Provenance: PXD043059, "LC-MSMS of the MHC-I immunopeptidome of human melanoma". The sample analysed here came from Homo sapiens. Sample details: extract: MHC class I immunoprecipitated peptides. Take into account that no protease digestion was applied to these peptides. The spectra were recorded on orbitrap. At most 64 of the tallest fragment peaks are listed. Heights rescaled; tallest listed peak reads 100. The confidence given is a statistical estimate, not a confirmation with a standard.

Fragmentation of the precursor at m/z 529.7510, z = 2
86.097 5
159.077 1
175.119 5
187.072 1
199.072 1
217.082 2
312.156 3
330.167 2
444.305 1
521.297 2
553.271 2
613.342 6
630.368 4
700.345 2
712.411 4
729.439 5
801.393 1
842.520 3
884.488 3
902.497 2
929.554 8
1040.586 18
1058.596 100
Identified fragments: 175.119 -> y1+; 553.271 -> y4+; 700.345 -> y5+; 187.072 -> b2+; 801.393 -> y6+; 159.077 -> a2+
Assignment: DAATFYTNR [90%]
Modified residues: none | Monoisotopic mass: 1057.4829 Da | Error: +4.3 ppm | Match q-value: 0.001 | Protein: Adenylyl cyclase-associated protein 2 (CAP2, P40123) | Measured neutral mass: 1057.487 Da | Order not shown by the fragments: D1-A2, Y6-N8
Likely also present: ESIVGEIRR (2+, m/z 529.80): 217.082 -> b2+; 330.167 -> b3+; 444.305 -> y3+; 630.368 -> y5+; 729.439 -> y6+; 842.520 -> y7+; 884.488 -> b8+; 929.554 -> y8+